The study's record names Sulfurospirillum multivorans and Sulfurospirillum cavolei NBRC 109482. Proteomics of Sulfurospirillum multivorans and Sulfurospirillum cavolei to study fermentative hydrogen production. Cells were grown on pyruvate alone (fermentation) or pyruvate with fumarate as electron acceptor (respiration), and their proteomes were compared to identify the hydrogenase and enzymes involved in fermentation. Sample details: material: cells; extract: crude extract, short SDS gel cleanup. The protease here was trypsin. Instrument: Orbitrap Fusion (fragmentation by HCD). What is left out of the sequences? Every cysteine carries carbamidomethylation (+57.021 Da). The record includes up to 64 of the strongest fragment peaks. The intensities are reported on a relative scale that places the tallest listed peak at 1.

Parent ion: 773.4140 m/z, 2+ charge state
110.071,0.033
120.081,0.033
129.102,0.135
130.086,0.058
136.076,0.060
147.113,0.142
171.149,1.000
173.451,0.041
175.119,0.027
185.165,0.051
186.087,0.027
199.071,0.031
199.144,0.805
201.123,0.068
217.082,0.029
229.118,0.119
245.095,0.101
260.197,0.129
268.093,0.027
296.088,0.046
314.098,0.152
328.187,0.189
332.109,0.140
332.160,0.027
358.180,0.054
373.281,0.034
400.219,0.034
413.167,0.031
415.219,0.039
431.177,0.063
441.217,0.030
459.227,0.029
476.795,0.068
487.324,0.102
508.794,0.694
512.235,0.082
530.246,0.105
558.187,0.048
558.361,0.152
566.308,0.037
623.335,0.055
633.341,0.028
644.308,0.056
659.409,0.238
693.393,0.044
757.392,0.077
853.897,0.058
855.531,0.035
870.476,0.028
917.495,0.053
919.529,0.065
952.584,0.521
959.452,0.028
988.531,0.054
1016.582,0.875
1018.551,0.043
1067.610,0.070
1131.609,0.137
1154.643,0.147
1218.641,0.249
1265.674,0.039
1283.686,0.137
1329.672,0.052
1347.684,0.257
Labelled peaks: 147.113 [y1+] | 260.197 [y2+] | 373.281 [y3+] | 487.324 [y4+] | 558.361 [y5+] | 659.409 [y6+] | 919.529 [y8+] | 1016.582 [y9+] | 508.794 [y9++] | 1131.609 [y10+] | 566.308 [y10++] | 1218.641 [y11+] | 1347.684 [y12+] | 199.144 [b2+] | 328.187 [b3+] | 415.219 [b4+] | 530.246 [b5+] | 129.102 [y1-H2O+] | 130.086 [y1-NH3+] | 855.531 [y8-CH4SO+] | 952.584 [y9-CH4SO+] | 476.795 [y9-CH4SO++] | 1067.610 [y10-CH4SO+] | 1154.643 [y11-CH4SO+] | 1283.686 [y12-CH4SO+] | 1329.672 [y12-H2O+] | 512.235 [b5-H2O+] | 171.149 [a2+] | 186.087 [internal AN] | 199.071 [internal ES-H2O] | 201.123 [internal VE-CO] | 217.082 [internal ES] | 229.118 [internal VE] | 245.095 [internal PM(ox)] | 314.098 [internal ESD-H2O] | 332.109 [internal ESD] | 358.180 [internal PM(ox)L] | 400.219 [internal LTAN] | 431.177 [internal VESD] | 459.227 [internal PM(ox)LT] | 644.308 [internal PM(ox)LTAN]
Possible identities: {"VVESDPM(ox)LTANILK": "99%"}
Modifications: oxidation on M7
Calculated mass: 1544.8120 Da
Precursor mass error: +0.9 ppm
Precursor neutral mass: 1544.813 Da